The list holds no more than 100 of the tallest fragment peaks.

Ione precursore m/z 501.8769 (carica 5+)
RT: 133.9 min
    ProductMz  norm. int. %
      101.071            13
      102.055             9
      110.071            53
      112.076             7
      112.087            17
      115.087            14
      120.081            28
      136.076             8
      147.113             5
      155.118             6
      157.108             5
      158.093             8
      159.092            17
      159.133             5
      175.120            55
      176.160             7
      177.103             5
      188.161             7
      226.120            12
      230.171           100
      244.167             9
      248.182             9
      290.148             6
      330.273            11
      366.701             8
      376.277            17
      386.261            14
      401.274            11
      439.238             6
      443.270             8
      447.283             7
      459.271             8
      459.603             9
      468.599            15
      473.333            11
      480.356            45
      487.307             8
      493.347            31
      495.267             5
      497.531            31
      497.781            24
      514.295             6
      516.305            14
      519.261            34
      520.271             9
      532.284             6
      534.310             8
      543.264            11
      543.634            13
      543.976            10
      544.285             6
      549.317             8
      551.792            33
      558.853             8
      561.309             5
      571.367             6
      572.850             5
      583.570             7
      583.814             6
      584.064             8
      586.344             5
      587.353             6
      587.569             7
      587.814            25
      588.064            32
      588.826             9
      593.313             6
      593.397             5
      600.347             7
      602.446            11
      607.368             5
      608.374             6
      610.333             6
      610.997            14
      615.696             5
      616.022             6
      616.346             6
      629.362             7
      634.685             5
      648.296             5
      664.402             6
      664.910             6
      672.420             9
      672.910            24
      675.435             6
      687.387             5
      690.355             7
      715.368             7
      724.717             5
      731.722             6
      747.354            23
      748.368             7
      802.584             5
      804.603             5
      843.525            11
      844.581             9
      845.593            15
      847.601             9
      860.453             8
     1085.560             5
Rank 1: [TMT6plex]-SSN[Deamidated]GRQWK[TMT6plex]PQLGFNRDR
How sure: highly likely, 95%
Other possibilities: nothing close
Calculated monoisotopic mass: 2504.3402 Da
Mass error: +3.1 ppm
Intensity explained: 35%
Order not shown by the fragments: S1-N3, G4-R5, W7-K8, P9-Q10, L11-G12, F13-N14
Marked peaks:
- Q immonium, 101.071
- R-NH3 immonium, 112.087
- F immonium, 120.081
- y1-H2O, 157.108
- y1-NH3, 158.093
- W immonium, 159.092
- y1, 175.120
- intact tag, 230.171
- y2, 290.148
- b5++, 366.701
- y7++, 439.238
- b8+++, 468.599
- b3, 519.261
- y4-NH3, 543.264
- b10+++, 543.634
- y11+++, 549.317
- y9++, 551.792
- b12+++, 600.347
- b14+++, 687.387
- b5-NH3, 715.368
- y6-NH3, 747.354
- b6, 860.453
- y9-NH3, 1085.560

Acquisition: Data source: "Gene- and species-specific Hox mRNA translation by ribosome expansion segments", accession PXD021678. The sample was obtained from Mus musculus. Conditions of this sample: strain: C3H/10T1/2; material: cell lysate; extract: 4xS1m aptamer RNA pulldown, RNase A eluate. Digestion was done with trypsin. Spectra were recorded on LTQ Orbitrap Elite using HCD fragmentation.